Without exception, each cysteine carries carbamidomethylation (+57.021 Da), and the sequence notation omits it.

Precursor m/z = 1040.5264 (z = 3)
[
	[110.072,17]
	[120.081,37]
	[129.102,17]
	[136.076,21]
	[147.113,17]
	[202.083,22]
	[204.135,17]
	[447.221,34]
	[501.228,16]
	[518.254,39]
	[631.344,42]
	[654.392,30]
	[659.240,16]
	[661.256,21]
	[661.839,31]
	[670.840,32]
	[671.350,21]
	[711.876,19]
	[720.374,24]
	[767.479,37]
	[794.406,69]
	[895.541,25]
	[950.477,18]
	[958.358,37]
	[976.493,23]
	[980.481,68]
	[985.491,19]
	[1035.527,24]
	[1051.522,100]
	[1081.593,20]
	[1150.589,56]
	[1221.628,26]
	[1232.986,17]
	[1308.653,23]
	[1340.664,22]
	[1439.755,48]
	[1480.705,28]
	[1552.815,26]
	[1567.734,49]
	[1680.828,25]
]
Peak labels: 147.113: y1, 204.135: y2, 447.221: y4, 518.254: y5, 631.344: y6, 794.406: y7, 980.481: y8, 1051.522: y9, 1150.589: y10, 1221.628: y11, 1308.653: y12, 1480.705: y14, 1567.734: y15, 1680.828: y16, 654.392: b6, 767.479: b7, 895.541: b9, 1081.593: b11, 1340.664: b14, 670.840: b14(2+), 1439.755: b15, 720.374: b15(2+), 1552.815: b16, 985.491: b21(2+), 129.102: y1-H2O, 501.228: y5-NH3, 661.839: b14-H2O(2+), 711.876: b15-NH3(2+), 976.493: b21-H2O(2+), 136.076: Imm-Y
Peptide call: SRPTLVLGAGEGDSVLSGDSAVAWYLADQGK
Match probability: 99%
Molecular formula: C136H215N37O47
Precursor mass error: +0.1 ppm
Intensity explained: 81%
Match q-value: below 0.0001
Order not fixed by the main ion series: S1-V6, G8-A9, G10-E11, G12-S14, G18-D19, D28-Q29

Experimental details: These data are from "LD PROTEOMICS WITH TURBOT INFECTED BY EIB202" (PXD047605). The biological source of the sample is Scophthalmus maximus. Recorded for this sample: material: liver lipid droplets; time: 48 hours post-injection; treatment: PBS injection (control). Digestion was done with trypsin. Acquisition: HCD on Q Exactive HF.